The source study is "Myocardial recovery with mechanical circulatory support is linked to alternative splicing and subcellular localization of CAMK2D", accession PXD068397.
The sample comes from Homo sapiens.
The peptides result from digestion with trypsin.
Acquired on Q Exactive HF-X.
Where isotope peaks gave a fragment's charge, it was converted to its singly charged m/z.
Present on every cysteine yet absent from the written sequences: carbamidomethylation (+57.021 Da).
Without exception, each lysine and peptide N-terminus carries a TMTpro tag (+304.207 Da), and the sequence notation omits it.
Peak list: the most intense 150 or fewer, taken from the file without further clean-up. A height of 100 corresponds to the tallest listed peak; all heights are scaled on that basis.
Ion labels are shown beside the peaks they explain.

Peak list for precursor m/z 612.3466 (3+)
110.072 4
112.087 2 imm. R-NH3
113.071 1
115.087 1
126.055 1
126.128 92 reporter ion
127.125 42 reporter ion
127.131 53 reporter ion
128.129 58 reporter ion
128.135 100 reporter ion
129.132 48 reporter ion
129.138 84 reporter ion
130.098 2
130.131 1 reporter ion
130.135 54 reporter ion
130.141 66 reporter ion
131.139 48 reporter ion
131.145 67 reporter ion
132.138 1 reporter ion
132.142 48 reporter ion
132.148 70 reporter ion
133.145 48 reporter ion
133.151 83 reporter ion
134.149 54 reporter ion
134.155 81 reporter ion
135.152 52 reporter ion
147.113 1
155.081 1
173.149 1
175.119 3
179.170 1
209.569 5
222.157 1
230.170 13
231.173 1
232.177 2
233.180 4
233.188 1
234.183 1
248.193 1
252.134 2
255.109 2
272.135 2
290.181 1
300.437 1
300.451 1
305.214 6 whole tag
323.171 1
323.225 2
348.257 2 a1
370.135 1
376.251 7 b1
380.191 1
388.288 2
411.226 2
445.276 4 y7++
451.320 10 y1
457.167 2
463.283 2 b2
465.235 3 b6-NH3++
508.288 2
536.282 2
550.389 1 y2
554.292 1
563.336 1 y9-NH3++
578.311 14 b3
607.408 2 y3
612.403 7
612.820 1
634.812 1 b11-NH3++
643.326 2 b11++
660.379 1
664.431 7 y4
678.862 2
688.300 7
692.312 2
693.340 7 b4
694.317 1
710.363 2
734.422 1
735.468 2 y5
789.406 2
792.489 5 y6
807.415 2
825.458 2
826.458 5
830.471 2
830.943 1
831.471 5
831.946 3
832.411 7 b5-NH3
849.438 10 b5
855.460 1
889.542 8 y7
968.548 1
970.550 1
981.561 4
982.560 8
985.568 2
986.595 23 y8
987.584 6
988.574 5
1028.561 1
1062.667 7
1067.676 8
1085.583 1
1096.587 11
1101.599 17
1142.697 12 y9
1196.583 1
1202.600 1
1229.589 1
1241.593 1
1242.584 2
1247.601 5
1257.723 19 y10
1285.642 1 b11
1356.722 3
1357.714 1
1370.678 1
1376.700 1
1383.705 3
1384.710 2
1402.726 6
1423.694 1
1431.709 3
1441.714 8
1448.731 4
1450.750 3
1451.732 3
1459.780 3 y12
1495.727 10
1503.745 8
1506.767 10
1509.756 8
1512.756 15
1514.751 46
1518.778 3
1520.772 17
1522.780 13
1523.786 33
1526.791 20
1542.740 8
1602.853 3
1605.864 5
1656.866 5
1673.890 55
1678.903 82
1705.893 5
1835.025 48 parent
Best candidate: ASN[+0.9840]DRPPGAGGVK
Match probability: 99%
Theoretical neutral mass: 1834.0194 Da; Explained intensity: 70%; Bonds covered: 12 of 12; Source protein: Adenylosuccinate synthetase isozyme 1 (ADSS1, Q8N142); Residues: 6-18; Precursor neutral mass: 1834.018 Da; Stretches of unproven order: none